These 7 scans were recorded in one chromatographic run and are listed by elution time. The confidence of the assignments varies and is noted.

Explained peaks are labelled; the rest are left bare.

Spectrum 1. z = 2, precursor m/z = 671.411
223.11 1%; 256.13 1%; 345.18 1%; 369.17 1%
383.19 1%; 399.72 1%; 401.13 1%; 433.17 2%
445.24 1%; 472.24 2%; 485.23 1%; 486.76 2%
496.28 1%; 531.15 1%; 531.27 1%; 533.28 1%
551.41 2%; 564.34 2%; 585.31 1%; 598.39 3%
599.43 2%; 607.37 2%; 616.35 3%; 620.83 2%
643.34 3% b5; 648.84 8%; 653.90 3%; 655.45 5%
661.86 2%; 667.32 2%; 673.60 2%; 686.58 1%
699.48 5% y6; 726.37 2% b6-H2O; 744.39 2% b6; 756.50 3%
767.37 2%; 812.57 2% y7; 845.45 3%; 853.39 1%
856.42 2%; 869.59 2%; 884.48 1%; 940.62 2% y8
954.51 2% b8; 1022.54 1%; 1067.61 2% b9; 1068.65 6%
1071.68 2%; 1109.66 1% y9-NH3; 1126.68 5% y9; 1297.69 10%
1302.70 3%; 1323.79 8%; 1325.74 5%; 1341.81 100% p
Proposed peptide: SKE[Carbamidomethyl]QLTPLIKK - 0.35

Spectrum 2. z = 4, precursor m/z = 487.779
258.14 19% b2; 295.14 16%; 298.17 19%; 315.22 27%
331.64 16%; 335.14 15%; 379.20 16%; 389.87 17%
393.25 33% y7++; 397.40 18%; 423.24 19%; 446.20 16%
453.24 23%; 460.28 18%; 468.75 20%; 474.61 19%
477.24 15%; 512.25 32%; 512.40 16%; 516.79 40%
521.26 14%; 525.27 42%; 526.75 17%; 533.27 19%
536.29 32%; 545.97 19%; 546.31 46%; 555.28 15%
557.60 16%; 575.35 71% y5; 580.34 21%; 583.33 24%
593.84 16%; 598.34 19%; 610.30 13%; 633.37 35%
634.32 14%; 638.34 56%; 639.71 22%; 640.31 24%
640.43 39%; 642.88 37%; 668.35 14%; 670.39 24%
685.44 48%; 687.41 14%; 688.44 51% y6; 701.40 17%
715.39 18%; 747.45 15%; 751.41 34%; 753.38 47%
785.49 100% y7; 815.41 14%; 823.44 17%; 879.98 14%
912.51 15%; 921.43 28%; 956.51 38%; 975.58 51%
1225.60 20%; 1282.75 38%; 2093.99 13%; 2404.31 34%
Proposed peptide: [Carbamidomethyl]-LSINTHPSQKPLSITVR - 0.30; else LSINTHPSQK[Carbamidomethyl]PLSITVR - 0.05

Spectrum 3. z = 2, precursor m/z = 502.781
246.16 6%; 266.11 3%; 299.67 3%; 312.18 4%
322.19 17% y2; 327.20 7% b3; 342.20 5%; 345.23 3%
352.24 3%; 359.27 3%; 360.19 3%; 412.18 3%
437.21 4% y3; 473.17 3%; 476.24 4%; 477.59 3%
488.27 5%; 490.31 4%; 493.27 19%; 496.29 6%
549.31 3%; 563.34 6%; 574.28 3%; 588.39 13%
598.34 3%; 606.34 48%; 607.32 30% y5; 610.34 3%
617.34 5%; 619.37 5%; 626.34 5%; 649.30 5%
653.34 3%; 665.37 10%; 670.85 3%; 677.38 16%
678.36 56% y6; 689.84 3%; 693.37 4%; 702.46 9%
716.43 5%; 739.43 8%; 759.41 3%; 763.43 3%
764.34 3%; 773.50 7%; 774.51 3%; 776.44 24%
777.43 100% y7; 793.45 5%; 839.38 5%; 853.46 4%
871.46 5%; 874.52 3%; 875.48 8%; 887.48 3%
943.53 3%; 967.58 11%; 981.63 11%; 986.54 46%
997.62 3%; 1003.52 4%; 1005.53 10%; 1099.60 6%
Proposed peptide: QVVAGLN[Deamidated]FR - 0.95
PTMs: deamidation on N7
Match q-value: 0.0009

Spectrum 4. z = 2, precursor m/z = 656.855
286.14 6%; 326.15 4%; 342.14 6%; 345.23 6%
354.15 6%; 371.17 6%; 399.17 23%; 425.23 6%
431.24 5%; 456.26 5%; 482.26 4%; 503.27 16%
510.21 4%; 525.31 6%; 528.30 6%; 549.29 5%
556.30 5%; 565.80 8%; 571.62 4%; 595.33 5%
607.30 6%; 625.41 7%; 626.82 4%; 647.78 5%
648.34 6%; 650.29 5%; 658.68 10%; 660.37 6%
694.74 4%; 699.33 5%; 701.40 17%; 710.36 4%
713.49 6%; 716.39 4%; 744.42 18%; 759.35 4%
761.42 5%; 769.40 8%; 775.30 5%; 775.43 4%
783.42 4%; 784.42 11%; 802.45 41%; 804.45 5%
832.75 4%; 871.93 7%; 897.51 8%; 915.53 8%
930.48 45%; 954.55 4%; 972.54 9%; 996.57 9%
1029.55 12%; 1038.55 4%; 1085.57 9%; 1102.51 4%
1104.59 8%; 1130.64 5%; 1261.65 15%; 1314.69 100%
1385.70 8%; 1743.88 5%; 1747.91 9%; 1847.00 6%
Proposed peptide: unknown

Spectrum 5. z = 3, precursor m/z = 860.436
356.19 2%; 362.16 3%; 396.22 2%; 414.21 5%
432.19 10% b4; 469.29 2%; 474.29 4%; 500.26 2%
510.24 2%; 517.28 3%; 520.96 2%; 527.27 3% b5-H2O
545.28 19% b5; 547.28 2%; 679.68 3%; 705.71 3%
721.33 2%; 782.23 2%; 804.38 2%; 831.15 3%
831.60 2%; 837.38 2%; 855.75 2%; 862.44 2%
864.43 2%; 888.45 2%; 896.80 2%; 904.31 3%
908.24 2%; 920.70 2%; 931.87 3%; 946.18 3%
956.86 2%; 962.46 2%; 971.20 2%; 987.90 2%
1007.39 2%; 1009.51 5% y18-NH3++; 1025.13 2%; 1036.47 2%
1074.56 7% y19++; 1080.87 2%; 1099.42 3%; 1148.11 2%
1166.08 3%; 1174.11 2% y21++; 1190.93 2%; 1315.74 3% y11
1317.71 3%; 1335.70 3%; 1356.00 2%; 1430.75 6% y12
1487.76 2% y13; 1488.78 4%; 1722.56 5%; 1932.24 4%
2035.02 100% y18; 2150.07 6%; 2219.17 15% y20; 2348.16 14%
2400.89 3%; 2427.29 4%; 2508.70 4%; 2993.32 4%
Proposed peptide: TMQALPYSTVGN[Deamidated]SNNYLHLSVLR - 0.30; else TMQALPYSTVGNSN[Deamidated]NYLHLSVLR - 0.25; else TMQALPYSTVGNSNN[Deamidated]YLHLSVLR - 0.25

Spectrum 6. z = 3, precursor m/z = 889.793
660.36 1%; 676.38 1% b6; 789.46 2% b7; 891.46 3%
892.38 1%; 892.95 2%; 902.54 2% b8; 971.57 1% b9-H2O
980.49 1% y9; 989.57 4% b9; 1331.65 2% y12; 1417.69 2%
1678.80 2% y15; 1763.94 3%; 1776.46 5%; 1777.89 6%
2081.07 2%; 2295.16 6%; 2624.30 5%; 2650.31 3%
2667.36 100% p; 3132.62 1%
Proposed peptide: RYTIAALLSPYSYSTTAVVTNPKE plus a sodium ion in place of a proton (+21.982 Da), site not determined - 0.40

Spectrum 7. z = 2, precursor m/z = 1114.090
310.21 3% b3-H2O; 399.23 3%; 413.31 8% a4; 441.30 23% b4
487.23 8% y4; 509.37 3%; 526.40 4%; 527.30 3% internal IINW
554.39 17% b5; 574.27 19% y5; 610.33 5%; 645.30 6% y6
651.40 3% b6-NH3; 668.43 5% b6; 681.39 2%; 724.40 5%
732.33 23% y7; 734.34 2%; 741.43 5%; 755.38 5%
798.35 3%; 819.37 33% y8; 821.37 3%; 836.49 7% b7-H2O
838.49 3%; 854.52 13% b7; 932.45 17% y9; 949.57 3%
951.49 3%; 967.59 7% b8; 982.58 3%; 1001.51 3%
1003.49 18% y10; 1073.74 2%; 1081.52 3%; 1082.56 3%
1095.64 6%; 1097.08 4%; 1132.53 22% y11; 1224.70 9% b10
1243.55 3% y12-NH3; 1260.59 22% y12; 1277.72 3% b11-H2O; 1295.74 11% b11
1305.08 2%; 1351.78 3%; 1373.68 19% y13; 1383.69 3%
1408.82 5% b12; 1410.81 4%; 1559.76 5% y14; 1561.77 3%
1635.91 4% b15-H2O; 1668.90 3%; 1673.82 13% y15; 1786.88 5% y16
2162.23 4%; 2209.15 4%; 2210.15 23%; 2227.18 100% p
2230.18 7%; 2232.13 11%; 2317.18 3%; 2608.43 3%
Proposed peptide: ITLIINWLQEALSSASLAHM[Oxidation] - 0.95; else ITLIINWLQEALSSASLAH[Oxidation]M - 0.05
PTMs: oxidation on M20
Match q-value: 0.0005

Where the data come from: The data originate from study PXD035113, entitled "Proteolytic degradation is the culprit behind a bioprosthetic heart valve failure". Taxonomy: Homo sapiens. Proteins were digested with trypsin. Analysis was carried out on maXis.